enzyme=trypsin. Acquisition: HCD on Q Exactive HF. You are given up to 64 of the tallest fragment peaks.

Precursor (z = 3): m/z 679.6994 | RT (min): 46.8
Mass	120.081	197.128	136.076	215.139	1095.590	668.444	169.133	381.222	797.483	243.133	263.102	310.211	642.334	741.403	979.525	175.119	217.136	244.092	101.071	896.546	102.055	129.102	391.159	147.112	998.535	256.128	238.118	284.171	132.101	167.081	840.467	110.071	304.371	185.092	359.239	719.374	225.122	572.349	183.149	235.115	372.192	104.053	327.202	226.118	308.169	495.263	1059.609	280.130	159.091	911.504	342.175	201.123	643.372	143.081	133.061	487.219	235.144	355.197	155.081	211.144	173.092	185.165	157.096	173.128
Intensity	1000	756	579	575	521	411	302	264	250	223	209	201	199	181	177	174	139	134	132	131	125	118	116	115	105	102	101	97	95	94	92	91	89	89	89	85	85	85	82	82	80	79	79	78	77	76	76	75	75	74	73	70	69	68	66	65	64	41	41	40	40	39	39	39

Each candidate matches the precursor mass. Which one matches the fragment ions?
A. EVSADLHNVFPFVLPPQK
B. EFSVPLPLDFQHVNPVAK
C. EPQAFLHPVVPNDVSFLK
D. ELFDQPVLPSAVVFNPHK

ELFDQPVLPSAVVFNPHK, choice D. b and y ions with a match: 3 for A, 2 for B, 1 for C and 11 for D.

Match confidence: high
What each peak is: 101.071 immonium Q; 102.055 a1; 110.071 immonium H; 120.081 immonium F; 129.102 y1-H2O; 147.112 y1; 215.139 a2; 225.122 b2-H2O; 238.118 int(PSA-H2O); 243.133 b2; 256.128 int(PSA); 284.171 y2; 310.211 int(PVL); 355.197 int(PSAV); 372.192 b3-H2O; 381.222 y3; 391.159 int(FDQ); 487.219 b4-H2O; 495.263 y4; 642.334 y5; 741.403 y6; 840.467 y7; 911.504 y8; 998.535 y9; 1095.590 y10